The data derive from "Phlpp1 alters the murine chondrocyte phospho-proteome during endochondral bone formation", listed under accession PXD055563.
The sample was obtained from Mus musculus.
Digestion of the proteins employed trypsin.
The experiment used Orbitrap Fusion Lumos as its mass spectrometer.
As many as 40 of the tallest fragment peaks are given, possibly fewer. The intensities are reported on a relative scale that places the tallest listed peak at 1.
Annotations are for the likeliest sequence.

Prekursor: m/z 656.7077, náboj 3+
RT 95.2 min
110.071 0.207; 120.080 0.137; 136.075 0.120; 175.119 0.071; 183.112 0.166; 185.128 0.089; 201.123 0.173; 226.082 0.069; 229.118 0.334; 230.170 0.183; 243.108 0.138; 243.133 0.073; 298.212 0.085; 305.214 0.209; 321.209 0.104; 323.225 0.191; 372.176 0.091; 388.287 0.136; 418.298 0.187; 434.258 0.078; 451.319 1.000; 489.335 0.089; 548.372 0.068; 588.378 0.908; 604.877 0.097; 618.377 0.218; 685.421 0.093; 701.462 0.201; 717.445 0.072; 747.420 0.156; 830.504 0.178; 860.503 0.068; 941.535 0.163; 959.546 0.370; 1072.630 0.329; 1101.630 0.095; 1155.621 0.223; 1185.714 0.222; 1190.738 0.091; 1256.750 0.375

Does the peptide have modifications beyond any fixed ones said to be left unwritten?
Yes. Mods: a TMTpro tag on K15.

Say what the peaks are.
451.319 y1, 588.378 y2, 701.462 y3, 830.504 y4, 959.546 y5, 1072.630 y6, 1185.714 y7, 1256.750 y8, 685.421 y9(2+), 229.118 b2, 941.535 y5-H2O, 201.123 a2, 185.128 int LA, 243.108 int NQ, 243.133 int IE, 298.212 int LAL, 372.176 int IEE, 110.071 immonium H, 305.214 cleaved tag

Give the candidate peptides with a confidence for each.
LDAGNQLALIEELHK[TMTpro] (confident)